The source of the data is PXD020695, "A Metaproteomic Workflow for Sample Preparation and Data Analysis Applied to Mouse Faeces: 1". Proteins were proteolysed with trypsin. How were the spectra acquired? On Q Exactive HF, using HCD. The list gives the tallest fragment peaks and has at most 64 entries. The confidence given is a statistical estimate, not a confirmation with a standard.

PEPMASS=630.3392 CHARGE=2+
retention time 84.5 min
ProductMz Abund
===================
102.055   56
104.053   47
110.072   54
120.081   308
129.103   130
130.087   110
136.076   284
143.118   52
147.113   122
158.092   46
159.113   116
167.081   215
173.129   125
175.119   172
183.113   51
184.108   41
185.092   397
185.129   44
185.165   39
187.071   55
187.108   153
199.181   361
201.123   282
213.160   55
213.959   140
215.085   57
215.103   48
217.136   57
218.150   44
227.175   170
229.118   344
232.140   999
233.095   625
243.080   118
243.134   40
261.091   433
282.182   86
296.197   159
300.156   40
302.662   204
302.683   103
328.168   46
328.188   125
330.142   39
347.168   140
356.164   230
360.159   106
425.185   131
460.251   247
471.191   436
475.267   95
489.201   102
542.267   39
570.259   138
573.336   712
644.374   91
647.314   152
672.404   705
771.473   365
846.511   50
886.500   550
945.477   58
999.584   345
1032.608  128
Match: EMLDVVIIDGR, 65%; EMLDVVLIDGR, 35%
The sequence fits with Ile and with Leu.
Measured neutral mass: 1258.664 Da
Peak identities (first sequence): y1 at 175.119, y2 at 232.140, y3 at 347.168, y4 at 460.251, y5 at 573.336, y6 at 672.404, y7 at 771.473, y8 at 886.500, y9 at 999.584, b2 at 261.091, b4 at 489.201, y1-17 at 158.092, y3-17 at 330.142, b2-18 at 243.080, b3-18 at 356.164, b4-18 at 471.191, b5-18 at 570.259, a1 at 102.055, a2 at 233.095, int. VI-28 at 185.165, int. DV-28 at 187.108, int. II-28 at 199.181, int. LD-28 at 201.123, int. VI at 213.160, int. DV at 215.103, int. II at 227.175, int. LD at 229.118, int. LDV at 328.188, int. MLD at 360.159, immonium M at 104.053